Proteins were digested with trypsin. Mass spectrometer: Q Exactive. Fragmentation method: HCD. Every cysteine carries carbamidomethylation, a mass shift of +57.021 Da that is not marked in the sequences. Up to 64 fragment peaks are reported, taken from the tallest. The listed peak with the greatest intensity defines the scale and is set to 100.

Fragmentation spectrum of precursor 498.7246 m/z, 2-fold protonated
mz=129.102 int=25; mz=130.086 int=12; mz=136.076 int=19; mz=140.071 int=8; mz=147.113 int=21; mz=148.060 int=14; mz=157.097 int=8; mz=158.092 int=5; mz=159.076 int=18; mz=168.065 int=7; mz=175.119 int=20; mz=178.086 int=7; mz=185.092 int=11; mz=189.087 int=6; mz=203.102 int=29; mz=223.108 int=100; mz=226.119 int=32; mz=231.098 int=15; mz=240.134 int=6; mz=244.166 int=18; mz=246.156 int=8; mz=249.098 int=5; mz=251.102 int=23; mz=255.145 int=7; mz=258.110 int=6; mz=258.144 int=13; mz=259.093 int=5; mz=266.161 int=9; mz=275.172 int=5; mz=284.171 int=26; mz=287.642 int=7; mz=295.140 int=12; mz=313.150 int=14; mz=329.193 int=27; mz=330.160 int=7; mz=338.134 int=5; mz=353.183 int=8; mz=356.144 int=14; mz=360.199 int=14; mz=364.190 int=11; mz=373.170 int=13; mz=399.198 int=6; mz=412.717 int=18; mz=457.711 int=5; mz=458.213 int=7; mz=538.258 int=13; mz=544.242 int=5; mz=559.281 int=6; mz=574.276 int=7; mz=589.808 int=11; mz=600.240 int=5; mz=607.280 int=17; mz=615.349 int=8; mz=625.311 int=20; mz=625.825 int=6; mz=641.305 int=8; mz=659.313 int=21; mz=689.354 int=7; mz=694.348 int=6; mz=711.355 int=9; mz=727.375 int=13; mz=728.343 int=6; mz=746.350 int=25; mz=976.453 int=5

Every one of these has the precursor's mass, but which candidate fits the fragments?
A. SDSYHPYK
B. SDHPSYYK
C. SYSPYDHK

Chosen: C (SYSPYDHK).

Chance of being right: 98%
Fragment annotation: 223.108 a2, 284.171 y2, 746.350 y6, 129.102 y1-H2O, 251.102 b2, 147.113 y1, 659.313 y5, 136.076 imm(Y), 130.086 y1-NH3, 266.161 y2-H2O, 641.305 y5-H2O, 330.160 y5²⁺, 399.198 y3, 338.134 b3